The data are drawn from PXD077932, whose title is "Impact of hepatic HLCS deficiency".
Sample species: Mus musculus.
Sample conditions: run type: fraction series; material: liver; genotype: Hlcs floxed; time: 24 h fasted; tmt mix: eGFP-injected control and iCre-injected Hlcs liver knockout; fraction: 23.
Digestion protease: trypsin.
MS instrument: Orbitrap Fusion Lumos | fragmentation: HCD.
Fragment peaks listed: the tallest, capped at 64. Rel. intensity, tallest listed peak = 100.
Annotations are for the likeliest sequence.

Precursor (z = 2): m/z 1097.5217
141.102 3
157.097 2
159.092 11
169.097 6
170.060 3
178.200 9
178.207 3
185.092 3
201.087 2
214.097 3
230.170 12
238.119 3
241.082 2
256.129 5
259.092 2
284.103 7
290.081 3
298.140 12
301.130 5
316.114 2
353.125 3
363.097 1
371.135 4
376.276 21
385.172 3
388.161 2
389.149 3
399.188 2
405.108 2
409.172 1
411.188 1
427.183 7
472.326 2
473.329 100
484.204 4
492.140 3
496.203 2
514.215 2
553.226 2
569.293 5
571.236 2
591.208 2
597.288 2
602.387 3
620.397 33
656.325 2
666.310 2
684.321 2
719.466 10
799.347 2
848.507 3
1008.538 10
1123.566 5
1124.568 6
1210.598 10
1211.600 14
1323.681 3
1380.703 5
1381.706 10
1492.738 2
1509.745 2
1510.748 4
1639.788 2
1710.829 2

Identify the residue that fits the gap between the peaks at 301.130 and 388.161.
The gap is 87.031, which matches serine (S), residue mass 87.032.

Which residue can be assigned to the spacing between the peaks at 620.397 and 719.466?
A gap of 99.069 fits valine (V), residue mass 99.068.

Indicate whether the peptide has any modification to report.
Yes. What should be reported: carbamidomethylation on C12 and a TMT 6/10/11-plex tag on K17.

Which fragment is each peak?
  141.102 internal PA-CO
  157.097 internal SP-CO
  159.092 Imm-W
  169.097 internal PA
  185.092 internal SP
  201.087 internal AE
  230.170 whole tag
  238.119 internal SPA-H2O
  241.082 internal EE-H2O
  256.129 internal SPA
  259.092 internal EE
  284.103 b2-NH3
  290.081 internal C(cam)E
  298.140 internal PAE
  301.130 b2
  316.114 internal EEG
  363.097 internal SDC(cam)
  371.135 b3-NH3
  376.276 y1
  385.172 internal SPAE
  388.161 b3
  389.149 internal C(cam)EV
  405.108 internal DC(cam)E
  427.183 internal PAEE
  473.329 y2
  484.204 internal PAEEG
  492.140 internal SDC(cam)E
  597.288 y8-NH3++
  602.387 y3-H2O
  620.397 y3
  719.466 y4
  848.507 y5
  1008.538 y6
  1123.566 y7
  1124.568 y7 isotope
  1210.598 y8
  1211.600 y8 isotope
  1323.681 y9
  1380.703 y10
  1509.745 y11
  1510.748 y11 isotope

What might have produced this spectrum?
{"WNSPAEEGLSDC(cam)EVFPK(tmt)": 0.99}

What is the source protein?
Heat shock 70 kDa protein 4 (Hspa4, Q61316), residues 406 to 422.

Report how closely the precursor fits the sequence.
The calculated m/z comes out at 1097.5198, for an error of +1.7 ppm.

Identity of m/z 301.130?
You are looking at b2 at m/z 301.130, which corresponds to the first 2 residues (WN), charge 1+.

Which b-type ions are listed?
b2 and b3.